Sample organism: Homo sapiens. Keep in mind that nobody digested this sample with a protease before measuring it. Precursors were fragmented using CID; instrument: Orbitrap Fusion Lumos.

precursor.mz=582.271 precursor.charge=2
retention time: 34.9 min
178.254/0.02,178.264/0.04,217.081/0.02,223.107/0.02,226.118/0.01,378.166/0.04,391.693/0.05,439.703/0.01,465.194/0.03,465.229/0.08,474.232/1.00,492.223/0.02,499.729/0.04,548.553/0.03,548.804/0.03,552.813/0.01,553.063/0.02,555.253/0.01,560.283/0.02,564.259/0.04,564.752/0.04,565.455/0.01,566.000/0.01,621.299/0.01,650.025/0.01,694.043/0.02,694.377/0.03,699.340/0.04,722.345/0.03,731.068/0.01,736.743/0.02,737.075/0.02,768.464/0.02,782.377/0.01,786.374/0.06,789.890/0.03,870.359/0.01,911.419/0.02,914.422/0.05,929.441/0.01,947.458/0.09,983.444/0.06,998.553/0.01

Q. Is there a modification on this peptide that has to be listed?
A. Negative.

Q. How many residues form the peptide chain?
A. The peptide is 10 residues long.

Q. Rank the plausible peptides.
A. SEPQTRSPDF
Confidence: near certain

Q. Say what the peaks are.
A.
378.17  y3
465.19  y4
621.30  y5
722.35  y6
947.46  y8
474.23  y8^2+
217.08  b2
699.34  b6
786.37  b7
499.73  b9^2+
929.44  y8-H2O
465.23  y8-H2O^2+
226.12  internal-PQ

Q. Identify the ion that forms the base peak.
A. Peak at m/z 474.232, assigned y8^2+: the last 8 residues (PQTRSPDF), charge 2+.

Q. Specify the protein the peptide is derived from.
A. Sodium/potassium-transporting ATPase subunit alpha-1 (ATP1A1, P05023), residues 222 to 231.

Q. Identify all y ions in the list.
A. y3, y4, y5, y6 and y8.